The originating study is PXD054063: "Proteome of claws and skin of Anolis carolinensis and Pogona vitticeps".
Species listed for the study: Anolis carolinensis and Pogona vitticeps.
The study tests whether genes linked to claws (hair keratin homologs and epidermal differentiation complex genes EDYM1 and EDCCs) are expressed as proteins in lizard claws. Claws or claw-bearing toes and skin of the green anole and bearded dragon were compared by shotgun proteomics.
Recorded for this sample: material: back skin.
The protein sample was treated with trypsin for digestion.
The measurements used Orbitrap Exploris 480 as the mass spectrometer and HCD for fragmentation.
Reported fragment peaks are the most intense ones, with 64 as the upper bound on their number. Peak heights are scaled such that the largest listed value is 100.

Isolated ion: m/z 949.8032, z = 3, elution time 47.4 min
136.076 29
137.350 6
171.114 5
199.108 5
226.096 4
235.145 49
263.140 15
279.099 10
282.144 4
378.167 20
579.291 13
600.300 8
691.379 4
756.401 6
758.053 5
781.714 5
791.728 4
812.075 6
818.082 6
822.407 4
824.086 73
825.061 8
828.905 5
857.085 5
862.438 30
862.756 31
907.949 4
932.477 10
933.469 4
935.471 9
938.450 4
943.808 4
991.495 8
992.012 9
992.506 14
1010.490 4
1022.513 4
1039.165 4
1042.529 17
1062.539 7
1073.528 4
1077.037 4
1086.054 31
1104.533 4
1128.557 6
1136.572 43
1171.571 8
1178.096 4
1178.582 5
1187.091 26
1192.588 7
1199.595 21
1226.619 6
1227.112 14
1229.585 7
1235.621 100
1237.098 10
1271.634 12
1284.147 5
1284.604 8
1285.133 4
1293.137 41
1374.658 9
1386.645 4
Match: VYDPTTSTLNVRWDHAEGNPRQYK
Confidence: 0.99
Modified residues: none; Neutral mass: 2846.388 Da
Matched peaks: 1235.62 = y21^2+, 824.09 = y21^3+, 235.15 = a2, 1136.57 = y19^2+, 1293.14 = y22^2+, 1086.05 = y18^2+, 136.08 = imm(Y), 1187.09 = y20^2+, 1199.60 = y10, 378.17 = b3, 1042.53 = y17^2+, 263.14 = b2, 992.51 = y16^2+ 13C, 1227.11 = y21-17^2+, 279.10 = internal YD, 935.47 = y15^2+, 992.01 = y16^2+, 1374.66 = y23^2+, 1284.60 = y22-17^2+, 600.30 = y10^2+, 991.50 = y8, 1062.54 = y9, 1226.62 = y21-18^2+, 171.11 = internal PT-28, 1284.15 = y22-18^2+, 199.11 = internal PT, 1178.58 = y20-17^2+, 828.91 = y13^2+, 1077.04 = y18-18^2+, 943.81 = precursor-18^3+, 691.38 = y5, 1178.10 = y20-18^2+